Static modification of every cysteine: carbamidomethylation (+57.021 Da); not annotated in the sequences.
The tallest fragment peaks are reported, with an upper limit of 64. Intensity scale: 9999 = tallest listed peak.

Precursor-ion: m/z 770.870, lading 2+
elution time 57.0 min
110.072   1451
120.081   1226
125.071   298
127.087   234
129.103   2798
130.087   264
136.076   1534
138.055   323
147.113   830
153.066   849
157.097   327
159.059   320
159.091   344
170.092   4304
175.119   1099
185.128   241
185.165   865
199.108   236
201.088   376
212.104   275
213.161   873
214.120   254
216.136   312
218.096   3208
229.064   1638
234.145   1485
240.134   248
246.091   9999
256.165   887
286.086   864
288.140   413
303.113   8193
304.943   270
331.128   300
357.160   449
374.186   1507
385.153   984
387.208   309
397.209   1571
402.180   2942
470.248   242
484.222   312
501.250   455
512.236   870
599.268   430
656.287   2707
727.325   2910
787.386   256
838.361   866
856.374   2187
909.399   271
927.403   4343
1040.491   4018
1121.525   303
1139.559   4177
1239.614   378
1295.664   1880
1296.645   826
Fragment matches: 129.103 is y1-H2O, 130.087 is y1-NH3, 136.076 is imm(Y), 147.113 is y1, 157.097 is internal-GV, 185.128 is internal-LA, 185.165 is internal-VL-CO, 201.088 is internal-AE, 213.161 is internal-VL, 216.136 is y2-H2O, 218.096 is a2, 229.064 is b2-NH3, 234.145 is y2, 246.091 is b2, 256.165 is internal-GVV, 286.086 is b3-NH3, 288.140 is internal-MGV, 303.113 is b3, 331.128 is internal-AGSD, 374.186 is a4, 385.153 is b4-NH3, 387.208 is internal-MGVV, 397.209 is y3, 402.180 is b4, 484.222 is b5-NH3, 501.250 is b5, 512.236 is y4, 599.268 is y5, 656.287 is y6, 727.325 is y7, 838.361 is y8-H2O, 856.374 is y8, 909.399 is y9-H2O, 927.403 is y9, 1040.491 is y10, 1139.559 is y11
Peptide: NMGVVLAEAGSDYSK, probability 99%
Formula: C65H105N17O24S
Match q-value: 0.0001
Protein: Uncharacterized protein (DPMN_085483, A0A9D3YCU2)
Protein positions: 64-78
Taxon: Dreissena polymorpha
Measured neutral mass: 1539.725 Da

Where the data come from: The origin of the sample is Dreissena polymorpha. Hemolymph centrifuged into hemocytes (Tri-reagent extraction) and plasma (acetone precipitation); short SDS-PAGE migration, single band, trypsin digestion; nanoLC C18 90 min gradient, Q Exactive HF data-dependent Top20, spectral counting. The digest was prepared with trypsin. Spectra were acquired on Q Exactive HF.